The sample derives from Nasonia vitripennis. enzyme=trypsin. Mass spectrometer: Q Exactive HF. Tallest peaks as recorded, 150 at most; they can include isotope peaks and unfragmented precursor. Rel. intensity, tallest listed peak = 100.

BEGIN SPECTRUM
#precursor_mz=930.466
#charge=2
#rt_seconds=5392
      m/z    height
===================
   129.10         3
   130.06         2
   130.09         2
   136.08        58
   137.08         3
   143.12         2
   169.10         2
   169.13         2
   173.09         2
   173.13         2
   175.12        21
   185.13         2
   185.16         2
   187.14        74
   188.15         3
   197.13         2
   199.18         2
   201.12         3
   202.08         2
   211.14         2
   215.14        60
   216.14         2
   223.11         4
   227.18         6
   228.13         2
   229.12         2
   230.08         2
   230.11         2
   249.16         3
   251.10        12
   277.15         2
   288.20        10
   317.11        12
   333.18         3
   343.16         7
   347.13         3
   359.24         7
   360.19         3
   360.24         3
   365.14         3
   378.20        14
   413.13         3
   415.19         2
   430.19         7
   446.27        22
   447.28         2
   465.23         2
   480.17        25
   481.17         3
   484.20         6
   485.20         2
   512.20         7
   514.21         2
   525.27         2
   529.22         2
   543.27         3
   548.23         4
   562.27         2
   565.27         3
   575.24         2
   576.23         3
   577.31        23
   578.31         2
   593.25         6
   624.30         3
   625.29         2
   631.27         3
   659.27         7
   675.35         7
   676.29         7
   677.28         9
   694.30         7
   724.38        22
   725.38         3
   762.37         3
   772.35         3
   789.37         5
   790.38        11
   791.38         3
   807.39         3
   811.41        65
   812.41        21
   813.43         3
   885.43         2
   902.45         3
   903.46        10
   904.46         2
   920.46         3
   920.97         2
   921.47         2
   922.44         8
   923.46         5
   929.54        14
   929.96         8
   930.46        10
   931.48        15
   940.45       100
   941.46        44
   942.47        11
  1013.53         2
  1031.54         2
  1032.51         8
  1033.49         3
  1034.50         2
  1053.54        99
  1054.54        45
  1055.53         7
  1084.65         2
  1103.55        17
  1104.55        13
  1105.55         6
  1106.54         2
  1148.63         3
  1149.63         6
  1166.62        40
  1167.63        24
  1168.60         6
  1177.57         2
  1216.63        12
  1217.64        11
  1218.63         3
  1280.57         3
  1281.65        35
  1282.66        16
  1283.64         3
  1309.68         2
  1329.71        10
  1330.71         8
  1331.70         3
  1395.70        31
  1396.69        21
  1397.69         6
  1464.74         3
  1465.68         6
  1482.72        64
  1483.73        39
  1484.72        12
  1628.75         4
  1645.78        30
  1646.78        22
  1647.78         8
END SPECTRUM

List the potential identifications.
#1 TLYSNDLLESFMSAIR (0.99)

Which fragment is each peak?
175.12: y1 +R; 288.20: y2 +I; 359.24: y3 +A; 446.27: y4 +S; 577.31: y5 +M; 724.38: y6 +F; 811.41: y7 +S; 940.45: y8 +E; 1053.54: y9 +L; 1166.62: y10 +L; 1281.65: y11 +D; 1395.70: y12 +N; 1482.72: y13 +S; 1645.78: y14 +Y; 215.14: b2 +TL; 378.20: b3 +Y; 465.23: b4 +S; 694.30: b6 +ND; 807.39: b7 +L; 920.46: b8 +L; 922.44: y8-H2O; 1465.68: y13-NH3; 1628.75: y14-NH3; 197.13: b2-H2O; 360.19: b3-H2O; 676.29: b6-H2O; 677.28: b6-NH3; 789.37: b7-H2O; 902.45: b8-H2O; 187.14: a2; 930.46: prec 2+; 185.13: AI internal; 199.18: LL-CO internal; 201.12: DL-CO internal; 202.08: SN internal; 223.11: YS-CO internal; 227.18: LL internal; 229.12: DL internal; 230.08: ND internal; 249.16: LY-CO internal; 251.10: YS internal; 277.15: LY internal; 317.11: SND internal; 343.16: NDL internal; 347.13: YSN-H2O internal; 365.14: YSN internal; 480.17: YSND internal; 136.08: imm Y; 137.08: imm Y isotope; 188.15: a2 isotope; 216.14: b2 isotope; 360.24: y3 isotope; 447.28: y4 isotope; 481.17: YSND internal isotope; 578.31: y5 isotope; 725.38: y6 isotope; 812.41: y7 isotope; 921.47: b8 isotope; 941.46: y8 isotope; 942.47: y8 2nd isotope; 1054.54: y9 isotope; 1167.63: y10 isotope; 1282.66: y11 isotope; 1483.73: y13 isotope; 1646.78: y14 isotope; 1647.78: y14 2nd isotope
Further peaks fit a co-eluting peptide: QEDGVLIAEIDLNLC(cam)R, 2+, precursor 929.48. Ions: 529.22: b5; 790.38: y6; 1032.51: y8; 1103.55: y9; 1216.63: y10